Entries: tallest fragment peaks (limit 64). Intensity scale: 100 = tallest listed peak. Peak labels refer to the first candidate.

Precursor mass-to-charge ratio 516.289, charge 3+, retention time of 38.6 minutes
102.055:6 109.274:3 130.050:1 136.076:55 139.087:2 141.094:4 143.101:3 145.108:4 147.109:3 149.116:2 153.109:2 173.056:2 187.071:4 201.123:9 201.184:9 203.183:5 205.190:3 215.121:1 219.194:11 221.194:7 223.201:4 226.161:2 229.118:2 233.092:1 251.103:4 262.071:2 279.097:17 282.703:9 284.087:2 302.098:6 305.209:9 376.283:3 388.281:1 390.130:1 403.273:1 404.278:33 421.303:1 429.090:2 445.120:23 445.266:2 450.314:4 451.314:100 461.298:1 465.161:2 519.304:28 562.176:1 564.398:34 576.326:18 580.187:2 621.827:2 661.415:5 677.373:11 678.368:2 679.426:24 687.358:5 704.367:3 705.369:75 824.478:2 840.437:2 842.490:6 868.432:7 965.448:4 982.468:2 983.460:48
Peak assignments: 102.055 -> Imm-E, 136.076 -> Imm-Y, 173.056 -> internal DG, 187.071 -> internal GE, 201.123 -> internal DL-CO, 226.161 -> y1^2, 229.118 -> internal DL, 251.103 -> internal YD-CO, 279.097 -> internal YD, 282.703 -> y2^2, 284.087 -> internal DGE-H2O, 302.098 -> internal DGE, 305.209 -> tag ion, 376.283 -> a1, 404.278 -> b1, 451.314 -> y1, 465.161 -> internal DGEY, 519.304 -> b2, 564.398 -> y2, 576.326 -> b3, 661.415 -> y3-H2O, 677.373 -> a4, 678.368 -> a4+i, 679.426 -> y3, 687.358 -> b4-H2O, 705.369 -> b4, 824.478 -> y4-H2O, 840.437 -> a5, 842.490 -> y4, 868.432 -> b5, 965.448 -> b6-H2O, 983.460 -> b6
Likeliest peptide: (+304.21)-VDGEYDLK(+304.21)
Chance of being right: 99%
Modifications: an iTRAQ 8-plex tag on the N-terminus and an iTRAQ 8-plex tag on K8
Calculated mass: 1545.8500 Da
Backbone bonds with an ion: 7 of 7
From protein: Vacuolar protein sorting-associated protein 33B (Vps33b, Q63616)
Precursor neutral mass: 1545.845 Da
Stretches of unproven order: none

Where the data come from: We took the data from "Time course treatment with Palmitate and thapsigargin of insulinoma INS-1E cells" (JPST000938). Organism of origin: Rattus rattus. Cleaved with trypsin. The instrument in this experiment was LTQ Orbitrap Velos; ions were fragmented by HCD.